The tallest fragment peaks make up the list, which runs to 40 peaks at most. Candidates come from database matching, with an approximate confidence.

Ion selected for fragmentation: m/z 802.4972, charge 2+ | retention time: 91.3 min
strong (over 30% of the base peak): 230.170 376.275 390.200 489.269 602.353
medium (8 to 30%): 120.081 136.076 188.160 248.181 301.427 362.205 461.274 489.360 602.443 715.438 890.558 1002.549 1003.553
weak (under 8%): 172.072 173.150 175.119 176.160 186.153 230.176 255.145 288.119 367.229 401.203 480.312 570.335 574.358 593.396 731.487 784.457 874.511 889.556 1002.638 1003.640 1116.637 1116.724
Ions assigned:
376.275 → y1 +K(+229.16)
489.360 → y2 +L
602.443 → y3 +I
731.487 → y4 +E
889.556 → y6 +SA
1002.638 → y7 +L
390.200 → b1 +(+229.16)-C(+57.02)
489.269 → b2 +V
602.353 → b3 +L
715.438 → b4 +L
1002.549 → b7 +SAE
784.457 → b5-H2O
362.205 → a1
461.274 → a2
574.358 → a3
288.119 → int. SAE
401.203 → int. LSAE
230.170 → cleaved tag
Candidates:
1. (+229.16)-C(+57.02)VLLSAEILK(+229.16) (99%)
Error: +0.9 ppm
Intensity explained: 71%
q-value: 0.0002
Protein match: Trafficking protein particle complex 8 (Trappc8, A0A286YCX6)
Residues: 505-514
Protein's organism: Mus musculus
Precursor neutral mass: 1602.980 Da

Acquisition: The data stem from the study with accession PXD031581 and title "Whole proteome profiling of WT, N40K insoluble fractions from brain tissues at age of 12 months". The sample was taken from Mus musculus. Sample details: run type: fraction series; material: hippocampus; time: 12 months of age; extract: RIPA-insoluble fraction (8 M urea, 2% SDS); tmt mix: wild type and N40K transgenic; fraction: 28. The protein sample was treated with trypsin for digestion. Note that the data were acquired on Q Exactive HF with HCD fragmentation.